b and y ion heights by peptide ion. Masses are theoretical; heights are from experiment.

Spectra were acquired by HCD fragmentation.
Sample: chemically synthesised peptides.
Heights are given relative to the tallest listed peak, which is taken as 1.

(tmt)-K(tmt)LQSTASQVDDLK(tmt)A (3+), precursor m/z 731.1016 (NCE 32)
294.22|0.120 = b1^2
350.76|0.140 = b2^2
414.79|0.410 = b3^2
447.31|0.510 = y2
458.31|0.310 = b4^2
508.83|0.640 = b5^2
544.35|0.750 = b6^2
552.81|0.010 = y8^2
560.40|0.780 = y3
587.43|0.080 = b1
587.86|0.630 = b7^2
651.89|1.000 = b8^2
675.42|0.460 = y4
700.51|0.070 = b2
701.43|0.780 = b9^2
758.94|0.320 = b10^2
790.45|0.740 = y5
816.45|0.480 = b11^2
828.57|0.080 = b3
873.00|0.080 = b12^2
889.52|0.380 = y6
915.60|0.050 = b4
1016.65|0.060 = b5
1017.58|0.440 = y7
1087.69|0.080 = b6
1104.61|0.180 = y8
1174.72|0.060 = b7
1175.65|0.090 = y9
1276.69|0.040 = y10
1302.78|0.030 = b8
1363.73|0.040 = y11
1631.90|0.010 = b11

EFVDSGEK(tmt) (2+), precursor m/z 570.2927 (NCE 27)
277.12|1.000 = b2
325.19|0.060 = y4^2
376.19|0.170 = b3
376.28|0.710 = y1
432.24|0.110 = y6^2
491.21|0.060 = b4
505.32|0.310 = y2
562.34|0.810 = y3
578.25|0.020 = b5
649.37|0.670 = y4
764.40|0.860 = y5
863.47|0.200 = y6

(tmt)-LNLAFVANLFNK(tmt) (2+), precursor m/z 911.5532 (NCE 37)
343.25|0.650 = b1
376.28|0.520 = y1
457.30|0.810 = b2
490.32|0.450 = y2
570.38|0.620 = b3
637.39|0.490 = y3
641.42|1.000 = b4
750.47|0.240 = y4
788.49|0.940 = b5
864.51|0.350 = y5
887.56|0.580 = b6
935.55|0.570 = y6
958.59|0.380 = b7
1034.62|0.350 = y7
1072.64|0.310 = b8
1181.69|0.430 = y8
1185.72|0.210 = b9
1252.73|0.250 = y9
1365.81|0.100 = y10
1446.83|0.070 = b11
1479.85|0.190 = y11

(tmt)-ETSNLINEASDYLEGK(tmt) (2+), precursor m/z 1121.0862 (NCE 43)
359.21|0.700 = b1
376.28|0.270 = y1
433.30|0.770 = y2
460.26|0.300 = b2
547.29|0.310 = b3
562.34|0.280 = y3
661.34|1.000 = b4
675.42|0.130 = y4
774.42|0.460 = b5
838.49|0.140 = y5
887.50|0.130 = b6
953.51|0.030 = y6
1001.55|0.080 = b7
1040.55|0.030 = y7
1111.58|0.030 = y8
1130.59|0.050 = b8
1201.63|0.010 = b9
1240.63|0.010 = y9
1354.67|0.020 = y10
1403.69|0.020 = b11

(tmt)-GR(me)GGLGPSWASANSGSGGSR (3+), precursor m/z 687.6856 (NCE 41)
175.12|1.000 = y1
229.16|0.080 = b2^2
262.15|0.060 = y2
286.18|0.070 = b4^2
287.19|0.350 = b1
319.17|0.100 = y3
371.23|0.290 = b6^2
376.19|0.310 = y4
419.76|0.280 = b7^2
463.23|0.380 = y5
463.27|0.890 = b8^2
520.25|0.760 = y6
556.31|0.900 = b9^2
571.35|0.110 = b4
591.83|0.640 = b10^2
607.28|0.920 = y7
635.35|0.400 = b11^2
670.87|0.130 = b12^2
721.32|0.730 = y8
727.89|0.140 = b13^2
741.46|0.310 = b6
792.36|0.490 = y9
843.43|0.080 = b16^2
879.39|0.580 = y10
925.54|0.530 = b8
943.97|0.360 = b19^2
950.43|0.520 = y11
1136.51|0.140 = y12

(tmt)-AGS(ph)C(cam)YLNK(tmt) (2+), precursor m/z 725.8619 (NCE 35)
301.21|0.740 = b1
358.23|0.470 = b2
376.28|1.000 = y1
490.32|0.850 = y2
603.40|0.560 = y3
766.47|0.350 = y4
926.50|0.640 = y5
961.41|0.070 = b6
1075.45|0.100 = b7

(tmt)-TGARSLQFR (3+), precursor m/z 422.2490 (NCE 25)
175.12|0.800 = y1
308.19|0.800 = b4^2
322.19|0.200 = y2
388.24|0.200 = b2
408.25|0.600 = b6^2
450.25|0.600 = y3
459.28|0.400 = b3
472.28|1.000 = b7^2
545.81|0.800 = b8^2
563.33|0.200 = y4
650.36|0.600 = y5

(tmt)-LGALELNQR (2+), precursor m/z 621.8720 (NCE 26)
175.12|0.350 = y1
303.18|0.070 = y2
343.25|0.600 = b1
400.28|0.130 = b2
417.22|0.040 = y3
471.31|0.260 = b3
530.30|0.630 = y4
584.40|0.280 = b4
659.35|0.110 = y5
713.44|1.000 = b5
772.43|0.150 = y6
826.52|0.380 = b6
843.47|0.090 = y7
900.49|0.780 = y8
940.57|0.240 = b7
1068.63|0.290 = b8

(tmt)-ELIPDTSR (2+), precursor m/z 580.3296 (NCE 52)
175.12|0.540 = y1
262.15|0.100 = y2
359.21|1.000 = b1
363.20|0.350 = y3
472.30|0.450 = b2
478.23|0.010 = y4
575.28|0.040 = y5
585.38|0.090 = b3
797.46|0.010 = b5

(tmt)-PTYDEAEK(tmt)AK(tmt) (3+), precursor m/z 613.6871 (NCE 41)
376.28|1.000 = y1
402.79|0.460 = y3^2
428.27|0.290 = b2
447.31|0.610 = y2
467.31|0.140 = y4^2
502.83|0.400 = y5^2
567.35|0.860 = y6^2
591.33|0.130 = b3
624.86|0.150 = y7^2
696.87|0.140 = b8^2
706.36|0.900 = b4
732.39|0.110 = b9^2
756.92|0.100 = y9^2
804.57|0.140 = y3
835.40|0.330 = b5
906.44|0.160 = b6
933.61|0.090 = y4
1004.65|0.130 = y5
1035.48|0.240 = b7
1133.69|0.090 = y6

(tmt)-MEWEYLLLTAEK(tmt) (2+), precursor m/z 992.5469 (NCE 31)
361.21|0.450 = b1
376.28|0.870 = y1
490.25|1.000 = b2
505.32|0.490 = y2
576.36|0.610 = y3
676.33|0.430 = b3
677.40|0.950 = y4
790.49|0.650 = y5
805.38|0.640 = b4
903.57|0.630 = y6
968.44|0.510 = b5
1016.66|0.310 = y7
1081.52|0.340 = b6
1179.72|0.220 = y8
1194.61|0.310 = b7
1307.69|0.130 = b8

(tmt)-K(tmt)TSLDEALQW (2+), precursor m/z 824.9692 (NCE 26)
205.10|0.010 = y1
333.16|0.080 = y2
446.24|0.010 = y3
502.31|0.140 = b5^2
566.83|0.100 = b6^2
587.43|0.020 = b1
602.35|0.280 = b7^2
658.89|0.460 = b8^2
722.92|1.000 = b9^2
888.59|0.010 = b4
1003.62|0.040 = b5
1132.66|0.030 = b6
1203.70|0.080 = b7
1316.78|0.150 = b8
1444.84|0.010 = b9

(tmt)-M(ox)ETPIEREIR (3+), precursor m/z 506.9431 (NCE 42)
175.12|0.680 = y1
287.18|0.300 = y4^2
288.20|1.000 = y2
351.70|0.030 = y5^2
377.21|0.060 = b1
408.24|0.010 = y6^2
417.25|0.120 = y3
456.77|0.600 = y7^2
506.25|0.060 = b2
507.29|0.290 = y8^2
551.79|0.010 = b7^2
571.81|0.150 = y9^2
573.35|0.030 = y4
607.30|0.060 = b3
702.39|0.020 = y5
912.53|0.020 = y7